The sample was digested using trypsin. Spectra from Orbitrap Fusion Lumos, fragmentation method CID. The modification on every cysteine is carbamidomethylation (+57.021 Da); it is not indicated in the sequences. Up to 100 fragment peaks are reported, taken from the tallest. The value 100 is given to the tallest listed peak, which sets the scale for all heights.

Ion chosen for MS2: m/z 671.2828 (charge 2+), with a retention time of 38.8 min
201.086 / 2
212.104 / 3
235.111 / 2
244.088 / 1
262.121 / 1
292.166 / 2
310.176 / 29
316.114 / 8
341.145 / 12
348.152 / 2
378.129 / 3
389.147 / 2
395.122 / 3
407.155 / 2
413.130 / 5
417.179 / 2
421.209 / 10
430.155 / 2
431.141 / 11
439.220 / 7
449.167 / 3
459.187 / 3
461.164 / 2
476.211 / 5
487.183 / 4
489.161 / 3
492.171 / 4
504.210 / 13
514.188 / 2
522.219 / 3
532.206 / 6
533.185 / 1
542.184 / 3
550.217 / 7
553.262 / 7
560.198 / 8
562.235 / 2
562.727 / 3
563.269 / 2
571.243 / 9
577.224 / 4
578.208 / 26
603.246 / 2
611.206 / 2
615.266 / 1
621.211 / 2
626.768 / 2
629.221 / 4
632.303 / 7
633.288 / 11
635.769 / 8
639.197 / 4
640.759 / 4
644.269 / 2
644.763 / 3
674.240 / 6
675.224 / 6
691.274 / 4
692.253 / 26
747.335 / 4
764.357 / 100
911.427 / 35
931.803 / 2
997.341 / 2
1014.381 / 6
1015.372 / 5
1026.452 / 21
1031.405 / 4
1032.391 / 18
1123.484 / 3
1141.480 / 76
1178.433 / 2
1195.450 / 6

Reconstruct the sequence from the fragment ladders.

Precursor at m/z 671.2828 and 2+, hence neutral mass 1340.551 Da.

y-ion ladder, read starting at the C-terminus, from H2O plus a proton (19.018):
y2 310.176: +291.158 = a gap that could be K + Y
y3 439.220: +129.044 = E
y4 553.262: +114.042 = N
y6 764.357: +211.095 = a gap that could be N + P
y7 911.427: +147.070 = F
y8 1026.452: +115.025 = D
y9 1141.480: +115.028 = D
Going from the last y ion to the whole peptide (MH+): 200.08 = a gap that could be A + E

The b series is read from the N-terminus and starts from a proton (1.007):
b2 201.086: +200.079 = a gap that could be A + E
b3 316.114: +115.028 = D
b4 431.141: +115.027 = D
b5 578.208: +147.067 = F
b6 692.253: +114.045 = N
b(n) 1032.391: +340.138 = an open gap
b(n) 1195.450: +163.059 = Y
Mass difference, last b ion to MH+ minus H2O: 128.10 = K

b 692.253 plus y 553.262 differs from the neutral mass plus two protons by 97.05 = P

Putting the steps together: [200.079 Da]DDFNPNEYK. This is not a full sequence.

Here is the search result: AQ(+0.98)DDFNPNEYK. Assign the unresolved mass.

200.079 = AQ(+0.98) (calculated 200.080)
Total: 1340.552 Da calculated, 1340.551 Da from the precursor.

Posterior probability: 0.98
Matched peaks:
764.36 → y6
1141.48 → y9
911.43 → y7
310.18 → y2
578.21 → b5
692.25 → b6
1026.45 → y8
1032.39 → b9
504.21 → int PNEY
341.15 → int PNE
431.14 → b4
633.29 → y5-NH3
421.21 → y3-H2O
571.24 → y9++
560.20 → b5-H2O
316.11 → b3
635.77 → y10++
632.30 → y5-H2O
550.22 → a5
439.22 → y3
553.26 → y4
675.22 → b6-NH3
674.24 → b6-H2O
1014.38 → b9-H2O
1195.45 → b10
1015.37 → b9-NH3
413.13 → b4-H2O
747.34 → y6-NH3
492.17 → int DDFN
212.10 → int NP
378.13 → int DDF
562.73 → y9-NH3++
201.09 → b2
292.17 → y2-H2O
562.24 → y9-H2O++
1178.43 → b10-NH3
407.16 → int NEY
389.15 → int NEY-H2O